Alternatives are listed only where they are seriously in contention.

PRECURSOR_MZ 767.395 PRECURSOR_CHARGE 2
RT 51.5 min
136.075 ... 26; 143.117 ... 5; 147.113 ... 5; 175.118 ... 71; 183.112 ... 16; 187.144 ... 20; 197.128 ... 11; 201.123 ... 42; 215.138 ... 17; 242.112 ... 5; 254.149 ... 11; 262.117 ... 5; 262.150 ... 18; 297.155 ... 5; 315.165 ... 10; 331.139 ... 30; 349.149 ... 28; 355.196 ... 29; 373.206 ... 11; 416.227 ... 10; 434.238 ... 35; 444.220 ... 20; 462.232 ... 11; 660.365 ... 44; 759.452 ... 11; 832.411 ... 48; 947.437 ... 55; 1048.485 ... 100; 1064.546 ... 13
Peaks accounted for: y1 175.118; b2-H2O 183.112; int. TL-CO 187.144; int. TL-H2O 197.128; b2 201.123; int. TL 215.138; b3-H2O 254.149; y2 262.150; b4-H2O 355.196; b4 373.206; y6 660.365; y8 832.411; y9 947.437; y10 1048.485
Interpretation: LSATLTDGDGLVQ[Deamidated]SR
Conf.: 95%
Modified residues: deamidation on Q13; Chemical formula: C63H108N18O26; Calculated monoisotopic mass: 1532.7682 Da; Explained intensity: 69%; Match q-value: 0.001

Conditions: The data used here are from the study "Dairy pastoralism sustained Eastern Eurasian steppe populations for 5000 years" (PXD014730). Conditions of this sample: organism: Homo sapiens (ancient); material: dental calculus; extract: demineralized, SP3 protein extraction. Digestion was done with trypsin. The data come from Q Exactive.